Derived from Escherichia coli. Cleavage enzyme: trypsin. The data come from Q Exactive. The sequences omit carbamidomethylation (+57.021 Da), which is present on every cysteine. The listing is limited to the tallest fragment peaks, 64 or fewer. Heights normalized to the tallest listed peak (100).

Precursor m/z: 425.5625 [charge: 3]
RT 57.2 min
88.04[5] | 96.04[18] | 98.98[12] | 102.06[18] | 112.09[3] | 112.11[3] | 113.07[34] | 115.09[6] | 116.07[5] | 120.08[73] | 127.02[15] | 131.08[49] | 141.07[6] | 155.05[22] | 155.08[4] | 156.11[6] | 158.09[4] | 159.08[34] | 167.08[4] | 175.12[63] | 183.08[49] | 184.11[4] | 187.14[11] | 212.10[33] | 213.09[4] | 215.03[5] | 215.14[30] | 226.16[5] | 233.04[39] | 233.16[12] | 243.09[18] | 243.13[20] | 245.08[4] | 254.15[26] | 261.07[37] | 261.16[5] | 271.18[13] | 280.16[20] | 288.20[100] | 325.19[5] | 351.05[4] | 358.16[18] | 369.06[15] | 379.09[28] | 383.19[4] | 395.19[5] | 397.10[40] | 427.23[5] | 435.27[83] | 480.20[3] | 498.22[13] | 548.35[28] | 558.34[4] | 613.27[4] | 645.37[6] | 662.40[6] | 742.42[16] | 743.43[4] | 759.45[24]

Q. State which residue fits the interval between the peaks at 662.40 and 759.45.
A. The match is proline (P): gap 97.05, residue mass 97.05.

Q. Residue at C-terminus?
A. Arginine, i.e. R.

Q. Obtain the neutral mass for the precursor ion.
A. 1273.666 Da, the result of (m/z minus 1.00728) times 3.

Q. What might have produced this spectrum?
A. GTLEDPNLFIR
Match confidence: almost certain

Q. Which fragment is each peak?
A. 88.04 -> immonium D | 102.06 -> immonium E | 112.09 -> immonium R-NH3 | 120.08 -> immonium F | 131.08 -> a2 | 141.07 -> b2-H2O | 158.09 -> y1-NH3 | 159.08 -> b2 | 175.12 -> y1 | 184.11 -> internal PN-CO | 187.14 -> internal TL-CO | 212.10 -> internal PN | 213.09 -> internal DP | 215.14 -> internal TL | 233.16 -> internal LF-CO | 243.13 -> internal LE | 245.08 -> internal ED | 254.15 -> b3-H2O | 261.16 -> internal LF | 271.18 -> y2-NH3 | 288.20 -> y2 | 325.19 -> internal PNL | 358.16 -> internal LED | 383.19 -> b4-H2O | 435.27 -> y3 | 498.22 -> b5-H2O | 548.35 -> y4 | 645.37 -> y5-NH3 | 662.40 -> y5 | 742.42 -> y6-NH3 | 759.45 -> y6

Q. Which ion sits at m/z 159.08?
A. The peak at m/z 159.08 comes from b2, that is, the first 2 residues (GT), charge 1+.

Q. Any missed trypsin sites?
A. Missed sites: 0.